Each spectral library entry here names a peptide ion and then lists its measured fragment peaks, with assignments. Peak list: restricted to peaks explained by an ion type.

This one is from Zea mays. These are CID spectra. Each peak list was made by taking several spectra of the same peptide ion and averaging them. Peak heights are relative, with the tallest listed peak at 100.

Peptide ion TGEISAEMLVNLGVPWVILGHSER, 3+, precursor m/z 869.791
285.151 : 18 (internal-NLG)
288.114 : 55 (b3)
488.228 : 19 (b5)
528.243 : 15 (y4)
541.254 : 18 (b6-H2O)
559.263 : 19 (b6)
585.266 : 46 (y5)
597.315 : 100 (y10++)
675.360 : 27 (y12++)
688.306 : 42 (b7)
698.348 : 40 (y6)
788.923 : 30 (y14++)
801.335 : 16 (b8-H2O)
811.431 : 53 (y7)
819.345 : 43 (b8)
838.462 : 36 (y15++)
894.996 : 24 (y16++)
910.497 : 26 (y8)
932.429 : 27 (b9)
960.518 : 25 (y17++)
1025.038 : 24 (y18++)
1031.498 : 21 (b10)
1060.556 : 20 (y19++)
1061.058 : 31 (y19++ 13C)
1104.073 : 38 (y20++)
1145.536 : 12 (b11)
1193.628 : 93 (y10)
Match probability: 99%